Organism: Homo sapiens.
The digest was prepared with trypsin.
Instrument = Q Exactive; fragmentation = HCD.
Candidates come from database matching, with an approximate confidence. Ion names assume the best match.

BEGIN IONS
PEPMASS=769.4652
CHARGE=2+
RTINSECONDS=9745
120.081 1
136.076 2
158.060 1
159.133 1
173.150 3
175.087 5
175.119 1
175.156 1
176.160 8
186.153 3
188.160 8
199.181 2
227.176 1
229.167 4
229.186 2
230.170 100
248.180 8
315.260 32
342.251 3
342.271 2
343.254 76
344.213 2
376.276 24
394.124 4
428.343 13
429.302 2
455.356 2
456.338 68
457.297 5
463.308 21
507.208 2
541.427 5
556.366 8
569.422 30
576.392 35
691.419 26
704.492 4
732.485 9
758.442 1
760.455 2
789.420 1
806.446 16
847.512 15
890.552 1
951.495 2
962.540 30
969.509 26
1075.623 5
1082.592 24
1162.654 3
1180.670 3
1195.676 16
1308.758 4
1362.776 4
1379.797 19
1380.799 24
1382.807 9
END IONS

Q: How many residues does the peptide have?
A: The peptide is 9 residues long.

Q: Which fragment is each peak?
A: y1 (376.276), y2 (463.308), y3 (576.392), y4 (691.419), y5 (806.446), y6 (969.509), y7 (1082.592), y8 (1195.676), b1 (343.254), b2 (456.338), b3 (569.422), b4 (732.485), b5 (847.512), b6 (962.540), b7 (1075.623), b8 (1162.654), y5-NH3 (789.420), y6-H2O (951.495), a1 (315.260), a2 (428.343), a3 (541.427), a4 (704.492), prec-H2O(2+) (760.455), internal II-CO (199.181), internal II (227.176), internal YDD (394.124), internal IYDD (507.208), imm(Y) (136.076), cleaved tag (230.170)

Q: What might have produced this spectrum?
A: [TMT6plex]-LIIYDDLSK[TMT6plex] (confidence 99%)

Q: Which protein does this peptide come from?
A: ATP synthase F(1) complex subunit alpha, mitochondrial (ATP5F1A, P25705), residues 308 to 316.